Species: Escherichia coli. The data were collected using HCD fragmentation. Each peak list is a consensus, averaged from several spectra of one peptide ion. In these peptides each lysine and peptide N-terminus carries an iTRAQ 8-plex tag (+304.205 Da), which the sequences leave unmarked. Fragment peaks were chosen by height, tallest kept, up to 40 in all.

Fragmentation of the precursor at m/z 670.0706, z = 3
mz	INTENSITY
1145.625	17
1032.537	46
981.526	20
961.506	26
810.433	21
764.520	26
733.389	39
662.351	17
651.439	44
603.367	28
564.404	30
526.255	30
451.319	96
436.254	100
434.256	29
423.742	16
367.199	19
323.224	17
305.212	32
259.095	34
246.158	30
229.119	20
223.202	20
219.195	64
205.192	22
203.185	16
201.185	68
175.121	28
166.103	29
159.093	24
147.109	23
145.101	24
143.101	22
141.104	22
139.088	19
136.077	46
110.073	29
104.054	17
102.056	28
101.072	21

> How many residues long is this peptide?
Number of residues: 13.

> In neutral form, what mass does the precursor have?
First m/z − 1.00728, then × 3: 2007.190 Da.

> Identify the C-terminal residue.
K, that is, lysine.

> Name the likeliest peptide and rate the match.
MPEAIDALVISLK (99%)

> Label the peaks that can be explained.
imm E 102.06; imm M 104.05; intact tag 305.21; b1 436.25; y1 451.32; int PEAID 526.26; y2 564.40; y3 651.44; b3 662.35; b4 733.39; y4 764.52; b6 961.51; b7 1032.54; b8 1145.63

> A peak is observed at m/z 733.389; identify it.
At m/z 733.389 the ion is b4, which denotes the first 4 residues (MPEA), charge 1+.

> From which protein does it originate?
3-oxo-tetronate kinase (otnK, Q46889), residues 39 to 51.

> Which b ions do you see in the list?
b1, b3, b4, b6, b7 and b8.

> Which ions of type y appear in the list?
y1, y2, y3 and y4.